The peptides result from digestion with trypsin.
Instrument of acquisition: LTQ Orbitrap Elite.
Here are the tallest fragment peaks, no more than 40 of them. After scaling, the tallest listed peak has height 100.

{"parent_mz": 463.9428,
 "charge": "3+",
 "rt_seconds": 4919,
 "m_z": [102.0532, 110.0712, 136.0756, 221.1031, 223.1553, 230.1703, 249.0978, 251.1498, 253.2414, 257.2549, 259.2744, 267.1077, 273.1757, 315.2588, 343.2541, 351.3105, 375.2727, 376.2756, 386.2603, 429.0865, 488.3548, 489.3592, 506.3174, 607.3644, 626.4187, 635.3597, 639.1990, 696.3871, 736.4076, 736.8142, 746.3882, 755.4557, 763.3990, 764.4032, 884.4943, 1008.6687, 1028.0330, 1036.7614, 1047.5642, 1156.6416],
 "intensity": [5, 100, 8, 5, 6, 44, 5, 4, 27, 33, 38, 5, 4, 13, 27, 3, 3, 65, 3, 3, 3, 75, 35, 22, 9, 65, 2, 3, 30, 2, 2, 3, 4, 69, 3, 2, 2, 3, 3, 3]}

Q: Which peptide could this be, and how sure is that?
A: [TMT6plex]-IYEEHLK[TMT6plex], 99%

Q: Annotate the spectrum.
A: {"110.0712": "immonium H", "136.0756": "immonium Y", "223.1553": "int. HL-CO", "230.1703": "cleaved tag", "249.0978": "int. EH-H2O", "251.1498": "int. HL", "267.1077": "int. EH", "315.2588": "a_1", "343.2541": "b_1", "376.2756": "y_1", "489.3592": "y_2", "506.3174": "b_2", "607.3644": "a_3", "626.4187": "y_3", "635.3597": "b_3", "736.4076": "a_4", "746.3882": "b_4-H2O", "755.4557": "y_4", "764.4032": "b_4", "1047.5642": "y_6"}

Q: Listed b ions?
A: b1, b2, b3 and b4.